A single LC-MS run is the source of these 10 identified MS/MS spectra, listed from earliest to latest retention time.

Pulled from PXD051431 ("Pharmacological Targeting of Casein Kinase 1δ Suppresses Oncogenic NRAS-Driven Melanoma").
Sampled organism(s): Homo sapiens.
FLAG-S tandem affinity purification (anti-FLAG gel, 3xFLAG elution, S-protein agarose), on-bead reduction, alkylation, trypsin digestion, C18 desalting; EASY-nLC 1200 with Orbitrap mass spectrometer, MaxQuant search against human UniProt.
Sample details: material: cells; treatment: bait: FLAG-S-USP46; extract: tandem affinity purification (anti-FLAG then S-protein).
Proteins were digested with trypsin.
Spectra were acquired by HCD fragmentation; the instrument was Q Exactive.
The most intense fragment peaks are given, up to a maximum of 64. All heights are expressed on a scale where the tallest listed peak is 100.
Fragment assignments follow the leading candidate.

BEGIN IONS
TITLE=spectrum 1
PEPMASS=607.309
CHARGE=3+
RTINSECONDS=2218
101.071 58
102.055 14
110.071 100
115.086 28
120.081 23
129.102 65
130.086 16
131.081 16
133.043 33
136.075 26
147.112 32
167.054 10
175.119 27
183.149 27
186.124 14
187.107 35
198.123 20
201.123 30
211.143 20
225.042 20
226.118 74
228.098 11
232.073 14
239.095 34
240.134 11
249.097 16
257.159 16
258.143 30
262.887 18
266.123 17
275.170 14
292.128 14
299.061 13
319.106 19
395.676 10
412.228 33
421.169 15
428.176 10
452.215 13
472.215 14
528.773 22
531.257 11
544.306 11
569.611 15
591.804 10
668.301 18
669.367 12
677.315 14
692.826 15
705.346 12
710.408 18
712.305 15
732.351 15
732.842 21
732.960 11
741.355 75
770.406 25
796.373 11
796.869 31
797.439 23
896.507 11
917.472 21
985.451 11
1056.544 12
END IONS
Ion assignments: 101.071 [Q immonium]; 110.071 [H immonium]; 120.081 [F immonium]; 129.102 [y1-H2O]; 130.086 [y1-NH3]; 147.112 [y1]; 183.149 [a2]; 211.143 [b2]; 257.159 [y2-H2O]; 258.143 [y2-NH3]; 275.170 [y2]; 412.228 [y3]; 428.176 [QPSD internal]; 452.215 [b8^2]; 569.611 [y15^3]; 591.804 [y10^2]; 669.367 [y6]; 692.826 [y12^2]; 712.305 [PSDQHF internal]; 732.351 [y13-H2O^2]; 732.842 [y13-NH3^2]; 741.355 [y13^2]; 770.406 [y7]; 796.373 [y14-H2O^2]; 796.869 [y14-NH3^2]; 917.472 [y8]
Leading candidate: LPQPSDQHFTSAVHQK
Confidence: firm, 99%
Intensity explained: 50%
Bonds covered: 11 of 15

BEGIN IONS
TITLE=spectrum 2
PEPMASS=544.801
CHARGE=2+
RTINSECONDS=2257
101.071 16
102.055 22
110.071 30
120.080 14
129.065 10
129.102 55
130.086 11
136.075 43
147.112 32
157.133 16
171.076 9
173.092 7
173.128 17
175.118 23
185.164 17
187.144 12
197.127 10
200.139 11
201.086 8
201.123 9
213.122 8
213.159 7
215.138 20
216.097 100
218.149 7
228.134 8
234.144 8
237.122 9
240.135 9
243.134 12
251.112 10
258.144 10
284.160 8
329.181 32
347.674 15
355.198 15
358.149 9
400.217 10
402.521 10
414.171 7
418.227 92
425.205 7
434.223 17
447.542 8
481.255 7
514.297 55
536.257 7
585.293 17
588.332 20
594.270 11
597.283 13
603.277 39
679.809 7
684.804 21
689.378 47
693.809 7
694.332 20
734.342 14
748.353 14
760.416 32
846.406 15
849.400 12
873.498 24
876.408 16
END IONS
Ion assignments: 129.102 [y1-H2O]; 130.086 [y1-NH3]; 147.112 [y1]; 216.097 [b2]; 234.144 [y2]; 329.181 [b3]; 355.198 [GIPS internal]; 400.217 [b4]; 418.227 [y4]; 588.332 [y6]; 689.378 [y7]; 760.416 [y8]; 873.498 [y9]
Leading candidate: TNLATGIPSSK
Confidence: firm, 99%
Intensity explained: 39%
Bonds covered: 7 of 10

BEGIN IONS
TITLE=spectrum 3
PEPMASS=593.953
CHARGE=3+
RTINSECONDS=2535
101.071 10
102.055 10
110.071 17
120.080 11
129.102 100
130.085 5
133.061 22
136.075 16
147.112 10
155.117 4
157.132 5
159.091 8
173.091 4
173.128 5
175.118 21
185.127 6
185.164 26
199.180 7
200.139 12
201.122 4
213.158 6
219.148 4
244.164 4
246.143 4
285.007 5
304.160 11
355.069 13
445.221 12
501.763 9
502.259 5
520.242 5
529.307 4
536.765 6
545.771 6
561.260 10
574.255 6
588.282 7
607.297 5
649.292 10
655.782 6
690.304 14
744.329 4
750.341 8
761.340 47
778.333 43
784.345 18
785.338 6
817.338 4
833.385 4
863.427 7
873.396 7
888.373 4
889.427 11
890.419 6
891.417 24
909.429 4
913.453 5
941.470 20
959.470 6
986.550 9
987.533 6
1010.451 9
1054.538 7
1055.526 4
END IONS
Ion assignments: 102.055 [E immonium]; 110.071 [H immonium]; 129.102 [y1-H2O]; 130.085 [y1-NH3]; 136.075 [Y immonium]; 147.112 [y1]; 159.091 [W immonium]; 185.164 [a2]; 213.158 [b2]; 244.164 [y2]; 445.221 [b7-H2O^2]; 574.255 [y11^2]; 588.282 [precursor-NH3^3]; 655.782 [y12^2]; 784.345 [y14^2]; 873.396 [y9]; 889.427 [b7-H2O]; 890.419 [precursor^2]; 1010.451 [y10]
Leading candidate: VIWAYHHEDAGEAGPK
Confidence: good, 90%
Intensity explained: 39%
Bonds covered: 7 of 15

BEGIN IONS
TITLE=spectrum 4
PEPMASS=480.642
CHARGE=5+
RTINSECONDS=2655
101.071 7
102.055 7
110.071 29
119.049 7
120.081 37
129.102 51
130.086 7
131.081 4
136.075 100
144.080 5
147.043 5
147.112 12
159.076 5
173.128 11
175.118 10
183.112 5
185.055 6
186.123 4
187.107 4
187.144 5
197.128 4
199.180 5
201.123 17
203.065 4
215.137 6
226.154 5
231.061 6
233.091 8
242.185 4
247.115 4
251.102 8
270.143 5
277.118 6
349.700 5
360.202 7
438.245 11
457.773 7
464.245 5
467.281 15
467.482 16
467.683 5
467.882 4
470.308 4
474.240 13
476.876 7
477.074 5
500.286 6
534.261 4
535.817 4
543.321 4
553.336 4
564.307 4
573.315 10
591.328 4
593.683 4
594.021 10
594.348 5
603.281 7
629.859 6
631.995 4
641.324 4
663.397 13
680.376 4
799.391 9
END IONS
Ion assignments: 102.055 [E immonium]; 110.071 [H immonium]; 129.102 [y1-H2O]; 130.086 [y1-NH3]; 136.075 [Y immonium]; 147.112 [y1]; 251.102 [a2]; 438.245 [y4]; 573.315 [y10^2]; 629.859 [y11^2]; 663.397 [y6]; 680.376 [y12^2]
Leading candidate: YDDLKEEM[Oxidation]TLM[Oxidation]VHVPKPGHK
Confidence: good, 90%
Intensity explained: 42%
Bonds covered: 6 of 19

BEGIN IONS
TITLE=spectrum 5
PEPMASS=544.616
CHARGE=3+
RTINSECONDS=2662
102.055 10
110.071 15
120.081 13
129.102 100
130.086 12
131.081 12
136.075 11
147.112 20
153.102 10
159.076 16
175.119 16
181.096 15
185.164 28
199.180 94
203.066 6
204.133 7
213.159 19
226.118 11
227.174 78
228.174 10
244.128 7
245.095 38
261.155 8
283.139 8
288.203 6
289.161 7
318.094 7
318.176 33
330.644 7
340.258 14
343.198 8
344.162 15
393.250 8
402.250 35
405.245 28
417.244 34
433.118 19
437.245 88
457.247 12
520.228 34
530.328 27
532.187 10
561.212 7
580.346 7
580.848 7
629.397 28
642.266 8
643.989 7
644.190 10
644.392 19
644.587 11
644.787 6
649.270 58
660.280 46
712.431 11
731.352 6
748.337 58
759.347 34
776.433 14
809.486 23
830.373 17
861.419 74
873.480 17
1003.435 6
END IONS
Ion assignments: 129.102 [y1-H2O]; 130.086 [y1-NH3]; 131.081 [y2^2]; 147.112 [y1]; 244.128 [y2-NH3]; 261.155 [y2]; 318.094 [DSD internal]; 318.176 [y3]; 330.644 [b6^2]; 343.198 [b3]; 344.162 [VPM[Oxidation] internal]; 405.245 [y8-CH4SO^2]; 417.244 [y4]; 433.118 [DSDD internal]; 437.245 [y8^2]; 457.247 [PM[Oxidation]VL internal]; 530.328 [y5]; 629.397 [y6]; 642.266 [b6-H2O]; 660.280 [b6]; 712.431 [y7-CH4SO]; 731.352 [a7]; 759.347 [b7]; 776.433 [y7]; 809.486 [y8-CH4SO]; 873.480 [y8]; 1003.435 [b9]
Leading candidate: VKDSDDVPM[Oxidation]VLVGNK
Confidence: firm, 99%
Intensity explained: 44%
Bonds covered: 10 of 14
Likely co-fragmented peptide: LIIVEGC[Carbamidomethyl]QR (2+), giving 175.119 [y1]; 227.174 [b2]; 340.258 [b3]; 520.228 [y4]; 649.270 [y5]; 748.337 [y6]; 861.419 [y7]

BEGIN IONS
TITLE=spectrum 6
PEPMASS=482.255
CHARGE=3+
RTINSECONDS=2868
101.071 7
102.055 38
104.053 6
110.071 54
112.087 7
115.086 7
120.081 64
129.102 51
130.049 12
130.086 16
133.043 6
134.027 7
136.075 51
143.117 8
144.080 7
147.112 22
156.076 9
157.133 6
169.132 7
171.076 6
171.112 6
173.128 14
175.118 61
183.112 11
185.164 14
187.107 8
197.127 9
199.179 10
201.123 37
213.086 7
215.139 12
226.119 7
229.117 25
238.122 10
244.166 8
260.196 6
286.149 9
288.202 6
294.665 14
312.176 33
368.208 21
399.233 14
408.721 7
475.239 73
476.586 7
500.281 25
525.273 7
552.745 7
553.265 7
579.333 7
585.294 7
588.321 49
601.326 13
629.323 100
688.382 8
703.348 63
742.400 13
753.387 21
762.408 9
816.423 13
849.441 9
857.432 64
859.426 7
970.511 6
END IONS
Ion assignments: 102.055 [E immonium]; 110.071 [H immonium]; 112.087 [R-NH3 immonium]; 136.075 [Y immonium]; 175.118 [y1]; 197.127 [LT-H2O internal]; 201.123 [LD-CO internal]; 215.139 [LT internal]; 229.117 [LD internal]; 238.122 [y3^2]; 286.149 [b2]; 294.665 [y4^2]; 312.176 [y2]; 399.233 [b3]; 408.721 [y6^2]; 475.239 [y3]; 500.281 [b4]; 588.321 [y4]; 601.326 [a5]; 629.323 [b5]; 703.348 [y5]; 742.400 [b6]; 816.423 [y6]; 857.432 [b7]; 970.511 [b8]
Leading candidate: RELTELDIYHR
Confidence: firm, 99%
Intensity explained: 64%
Bonds covered: 9 of 10

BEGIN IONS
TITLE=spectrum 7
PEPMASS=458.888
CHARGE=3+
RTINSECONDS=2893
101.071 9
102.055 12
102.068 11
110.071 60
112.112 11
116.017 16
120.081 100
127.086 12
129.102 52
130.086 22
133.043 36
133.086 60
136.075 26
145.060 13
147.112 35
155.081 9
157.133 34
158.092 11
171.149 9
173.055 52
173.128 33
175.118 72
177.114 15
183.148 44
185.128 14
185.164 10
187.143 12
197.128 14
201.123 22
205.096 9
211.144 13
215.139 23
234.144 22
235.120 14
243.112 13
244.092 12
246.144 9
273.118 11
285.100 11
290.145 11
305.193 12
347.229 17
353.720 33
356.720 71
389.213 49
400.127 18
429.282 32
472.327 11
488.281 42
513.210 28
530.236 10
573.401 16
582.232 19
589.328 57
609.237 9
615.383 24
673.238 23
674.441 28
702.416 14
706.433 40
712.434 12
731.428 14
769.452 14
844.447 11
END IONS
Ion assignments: 110.071 [H immonium]; 133.043 [C(cam) immonium]; 158.092 [y1-NH3]; 175.118 [y1]; 273.118 [y2-NH3]; 285.100 [b2]; 290.145 [y2]; 389.213 [y3]; 400.127 [b3]; 488.281 [y4]; 513.210 [b4]; 589.328 [y5]; 673.238 [b5]; 702.416 [y6]
Leading candidate: HM[Oxidation]DLC[Carbamidomethyl]LTVVDR
Confidence: firm, 99%
Intensity explained: 28%
Bonds covered: 9 of 10

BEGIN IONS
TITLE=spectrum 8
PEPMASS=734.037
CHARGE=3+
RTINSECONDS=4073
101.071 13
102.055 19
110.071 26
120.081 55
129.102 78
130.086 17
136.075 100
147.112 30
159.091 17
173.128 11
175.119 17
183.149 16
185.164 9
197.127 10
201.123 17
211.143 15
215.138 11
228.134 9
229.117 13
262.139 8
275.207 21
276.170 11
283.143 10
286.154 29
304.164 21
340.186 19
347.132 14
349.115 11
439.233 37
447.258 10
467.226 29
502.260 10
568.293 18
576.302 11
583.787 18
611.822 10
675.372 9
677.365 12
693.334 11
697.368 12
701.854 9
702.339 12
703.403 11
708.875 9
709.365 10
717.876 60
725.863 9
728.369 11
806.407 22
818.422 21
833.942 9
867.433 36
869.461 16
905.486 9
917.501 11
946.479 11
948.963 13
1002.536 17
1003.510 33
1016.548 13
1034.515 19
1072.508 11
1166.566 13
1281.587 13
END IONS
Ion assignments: 101.071 [Q immonium]; 102.055 [E immonium]; 110.071 [H immonium]; 120.081 [F immonium]; 136.075 [Y immonium]; 175.119 [y1]; 611.822 [y12-H2O^2]; 693.334 [y7]; 708.875 [y14-H2O^2]; 709.365 [y14-NH3^2]; 717.876 [y14^2]; 728.369 [precursor-NH3^3]; 806.407 [y8]; 905.486 [y9]; 1002.536 [y10]
Leading candidate: GNGYFQVPPHTPVIFGEAGGR
Confidence: good, 90%
Intensity explained: 32%
Bonds covered: 6 of 20

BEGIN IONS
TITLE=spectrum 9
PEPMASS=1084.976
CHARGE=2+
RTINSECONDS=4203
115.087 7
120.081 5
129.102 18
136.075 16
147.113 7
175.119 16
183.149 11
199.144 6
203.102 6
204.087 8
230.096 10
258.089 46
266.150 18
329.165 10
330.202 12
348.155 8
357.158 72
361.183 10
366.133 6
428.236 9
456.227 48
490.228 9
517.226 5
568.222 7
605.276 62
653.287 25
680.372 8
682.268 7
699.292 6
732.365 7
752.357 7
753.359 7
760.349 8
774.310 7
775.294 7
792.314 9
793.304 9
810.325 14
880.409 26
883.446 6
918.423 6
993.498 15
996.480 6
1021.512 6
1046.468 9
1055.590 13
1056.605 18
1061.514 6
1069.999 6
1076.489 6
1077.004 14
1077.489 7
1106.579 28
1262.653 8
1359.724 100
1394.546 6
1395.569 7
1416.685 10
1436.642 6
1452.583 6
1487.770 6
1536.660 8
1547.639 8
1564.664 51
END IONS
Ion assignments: 605.276 [y5]; 760.349 [b7]; 774.310 [b15-NH3^2]; 918.423 [b9]; 1046.468 [b10]; 1394.546 [b13]; 1536.660 [a15]; 1547.639 [b15-NH3]; 1564.664 [b15]
Leading candidate: KLNSSDDGTQGC[Carbamidomethyl]MGLPC[Carbamidomethyl]VVM
Confidence: good, 90%
Intensity explained: 18%
Bonds covered: 5 of 19

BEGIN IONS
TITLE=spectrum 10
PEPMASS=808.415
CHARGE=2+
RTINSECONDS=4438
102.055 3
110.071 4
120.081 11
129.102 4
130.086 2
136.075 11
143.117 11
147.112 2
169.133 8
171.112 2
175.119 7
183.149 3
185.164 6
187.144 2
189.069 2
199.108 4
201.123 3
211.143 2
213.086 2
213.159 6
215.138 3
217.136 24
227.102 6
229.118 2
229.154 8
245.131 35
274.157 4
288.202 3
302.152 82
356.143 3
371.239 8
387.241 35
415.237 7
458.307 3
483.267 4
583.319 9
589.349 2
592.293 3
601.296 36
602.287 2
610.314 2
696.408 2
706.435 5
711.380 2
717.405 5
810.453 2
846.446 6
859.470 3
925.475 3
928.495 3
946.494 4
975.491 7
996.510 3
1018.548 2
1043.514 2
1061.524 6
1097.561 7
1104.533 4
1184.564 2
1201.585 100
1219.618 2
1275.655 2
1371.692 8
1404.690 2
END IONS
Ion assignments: 102.055 [E immonium]; 143.117 [GI-CO internal]; 171.112 [GI internal]; 175.119 [y1]; 183.149 [IP-CO internal]; 189.069 [MG internal]; 199.108 [PE-CO internal]; 211.143 [IP internal]; 217.136 [a2]; 227.102 [PE internal]; 245.131 [b2]; 274.157 [a3]; 288.202 [y2]; 302.152 [b3]; 356.143 [PEE internal]; 387.241 [a4]; 415.237 [b4]; 458.307 [y4]; 589.349 [y5]; 592.293 [y10-H2O^2]; 601.296 [y10^2]; 717.405 [y6]; 846.446 [y7]; 975.491 [y8]; 1104.533 [y9]; 1184.564 [y10-NH3]; 1201.585 [y10]; 1371.692 [y12]
Leading candidate: IMGIPEEEQMGLLR
Confidence: firm, 99%
Intensity explained: 73%
Bonds covered: 11 of 13